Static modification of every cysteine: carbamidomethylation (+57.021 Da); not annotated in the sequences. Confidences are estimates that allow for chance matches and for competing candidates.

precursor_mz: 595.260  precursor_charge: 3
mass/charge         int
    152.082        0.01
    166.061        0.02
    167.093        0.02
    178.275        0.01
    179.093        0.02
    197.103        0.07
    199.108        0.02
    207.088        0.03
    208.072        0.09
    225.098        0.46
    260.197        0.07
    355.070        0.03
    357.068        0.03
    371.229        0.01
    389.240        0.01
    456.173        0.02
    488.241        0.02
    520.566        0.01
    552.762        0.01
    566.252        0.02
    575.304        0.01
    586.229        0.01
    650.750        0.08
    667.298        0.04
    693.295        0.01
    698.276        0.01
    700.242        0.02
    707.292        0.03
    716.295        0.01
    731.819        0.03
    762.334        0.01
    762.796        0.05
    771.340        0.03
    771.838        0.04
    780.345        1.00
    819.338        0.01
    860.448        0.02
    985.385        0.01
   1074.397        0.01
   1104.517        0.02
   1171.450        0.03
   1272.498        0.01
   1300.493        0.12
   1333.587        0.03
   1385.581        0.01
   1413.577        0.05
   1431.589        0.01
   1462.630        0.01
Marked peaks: {"260.197": "y2", "389.240": "y3", "575.304": "y5", "860.448": "y7", "488.241": "y8(2+)", "1104.517": "y9", "552.762": "y9(2+)", "1333.587": "y11", "667.298": "y11(2+)", "1462.630": "y12", "731.819": "y12(2+)", "780.345": "y13(2+)", "520.566": "y13(3+)", "566.252": "y14(3+)", "225.098": "b2", "698.276": "b12(2+)", "762.796": "b13(2+)", "819.338": "b14(2+)", "371.229": "y3-18", "771.340": "y13-18(2+)", "771.838": "y13-17(2+)", "207.088": "b2-18", "197.103": "a2", "456.173": "int. PEND", "700.242": "int. PENDED"}
Best candidate: SHPENDEDREGEELK
Posterior probability: 99%
Calculated mass: 1782.7656 Da
Bond coverage: 11 of 14
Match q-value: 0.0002
Protein: DNA replication licensing factor MCM2 (MCM2, P29469)
Position in protein: 706-720
Measured neutral mass: 1782.758 Da

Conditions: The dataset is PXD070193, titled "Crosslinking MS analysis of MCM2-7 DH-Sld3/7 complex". Species sampled: Saccharomyces cerevisiae. Experimental condition: run type: fraction series; material: purified MCM2-7 double hexamer-Sld3/Sld7 protein complex; treatment: BS3 crosslinking; dose: 5 mM BS3; extract: tryptic peptides, size exclusion enriched crosslinked peptides; fraction: SEC fraction 10. Proteolysis: trypsin. Data acquired on Orbitrap Fusion Lumos.